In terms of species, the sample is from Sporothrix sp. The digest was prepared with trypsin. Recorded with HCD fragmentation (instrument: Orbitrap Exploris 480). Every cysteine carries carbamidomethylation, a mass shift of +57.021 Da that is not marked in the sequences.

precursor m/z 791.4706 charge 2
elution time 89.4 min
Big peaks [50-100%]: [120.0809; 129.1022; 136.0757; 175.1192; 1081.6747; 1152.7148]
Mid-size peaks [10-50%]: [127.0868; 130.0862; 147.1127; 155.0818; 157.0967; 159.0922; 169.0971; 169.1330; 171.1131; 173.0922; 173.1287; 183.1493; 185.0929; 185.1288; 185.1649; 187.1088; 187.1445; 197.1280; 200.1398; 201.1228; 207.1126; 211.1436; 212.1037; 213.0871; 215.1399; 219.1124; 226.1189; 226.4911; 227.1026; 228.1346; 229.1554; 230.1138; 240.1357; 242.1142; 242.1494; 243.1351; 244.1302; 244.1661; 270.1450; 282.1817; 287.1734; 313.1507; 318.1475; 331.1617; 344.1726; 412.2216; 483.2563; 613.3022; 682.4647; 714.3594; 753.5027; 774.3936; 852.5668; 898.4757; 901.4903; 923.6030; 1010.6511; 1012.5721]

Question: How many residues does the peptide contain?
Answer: The peptide has 17 residues.

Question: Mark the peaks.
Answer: 175.12 y1, 682.46 y6, 753.50 y7, 852.57 y8, 923.60 y9, 1081.67 y11, 1152.71 y12, 173.09 b2, 331.16 b4, 155.08 b2-H2O, 242.11 b3-H2O, 313.15 b4-H2O, 412.22 b5-H2O, 483.26 b6-H2O, 212.10 internal-ASA-H2O, 230.11 internal-ASA, 242.15 internal-AVA, 282.18 internal-APL

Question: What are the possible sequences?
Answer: TASAVAASAVAPLLLAR
Confidence in the match: 0.98